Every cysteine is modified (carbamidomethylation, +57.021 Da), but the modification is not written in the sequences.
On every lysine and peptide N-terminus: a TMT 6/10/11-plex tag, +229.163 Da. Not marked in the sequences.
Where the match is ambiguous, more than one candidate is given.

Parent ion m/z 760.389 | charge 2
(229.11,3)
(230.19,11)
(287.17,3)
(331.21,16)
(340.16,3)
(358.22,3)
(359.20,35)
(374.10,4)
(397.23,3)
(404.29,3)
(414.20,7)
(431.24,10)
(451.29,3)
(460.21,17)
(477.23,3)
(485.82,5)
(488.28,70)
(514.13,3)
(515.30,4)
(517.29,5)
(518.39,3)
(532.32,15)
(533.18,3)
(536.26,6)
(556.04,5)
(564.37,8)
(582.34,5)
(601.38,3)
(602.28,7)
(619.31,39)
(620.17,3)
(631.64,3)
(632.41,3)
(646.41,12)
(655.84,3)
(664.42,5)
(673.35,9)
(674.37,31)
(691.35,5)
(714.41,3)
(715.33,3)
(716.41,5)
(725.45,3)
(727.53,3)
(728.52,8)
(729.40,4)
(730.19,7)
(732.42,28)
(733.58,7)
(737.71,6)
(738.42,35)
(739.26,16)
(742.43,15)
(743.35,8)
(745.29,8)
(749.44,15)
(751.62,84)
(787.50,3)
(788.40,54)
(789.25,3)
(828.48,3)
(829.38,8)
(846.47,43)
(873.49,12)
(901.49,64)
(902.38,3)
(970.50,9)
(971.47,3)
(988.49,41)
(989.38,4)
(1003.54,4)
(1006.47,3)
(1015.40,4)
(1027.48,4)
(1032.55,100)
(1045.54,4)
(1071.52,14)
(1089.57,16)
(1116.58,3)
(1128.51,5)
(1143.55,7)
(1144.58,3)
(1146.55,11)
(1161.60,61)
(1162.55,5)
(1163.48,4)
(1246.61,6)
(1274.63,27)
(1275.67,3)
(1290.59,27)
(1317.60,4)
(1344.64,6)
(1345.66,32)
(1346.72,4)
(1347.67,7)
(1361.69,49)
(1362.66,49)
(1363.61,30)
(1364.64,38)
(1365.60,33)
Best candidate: EEWNLSTGQAR 99%
Modifications: only the fixed ones; Chemical formula: C62[13C]4H103N18[15N]O22; Theoretical neutral mass: 1518.7630 Da; Order not fixed by the main ion series: none
Peak labels: 229.11 y2-NH3; 331.21 a1; 359.20 b1; 374.10 y3; 414.20 y4-NH3; 431.24 y4; 460.21 a2; 488.28 b2; 515.30 y5-NH3; 532.32 y5; 533.18 y5 iso1; 601.38 y6-H2O; 602.28 y6-NH3; 619.31 y6; 620.17 y6 iso1; 646.41 a3; 674.37 b3; 714.41 y7-H2O; 732.42 y7; 733.58 y7 iso1; 751.62 parent-H2O^2; 788.40 b4; 789.25 b4 iso1; 828.48 y8-H2O; 829.38 y8-NH3; 846.47 y8; 873.49 a5; 901.49 b5; 902.38 b5 iso1; 970.50 b6-H2O; 988.49 b6; 989.38 b6 iso1; 1032.55 y9; 1071.52 b7-H2O; 1089.57 b7; 1128.51 b8-H2O; 1143.55 y10-H2O; 1146.55 b8; 1161.60 y10; 1162.55 y10 iso1; 1246.61 a9; 1274.63 b9; 1275.67 b9 iso1; 1345.66 b10; 1346.72 b10 iso1

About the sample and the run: The sample was sourced from Homo sapiens. The sample: run type: fraction series; strain: Jurkat; material: cells; health: T-cell acute lymphoblastic leukemia cell line; time: 4 hours; tmt channels: vehicle (DMSO) x3, ALV1 1 µM, ALV2 1 µM; fraction: 3. Proteins were proteolysed with trypsin. Setup: Orbitrap Fusion Lumos, CID. The fragment scans are low resolution (about ±0.5 m/z).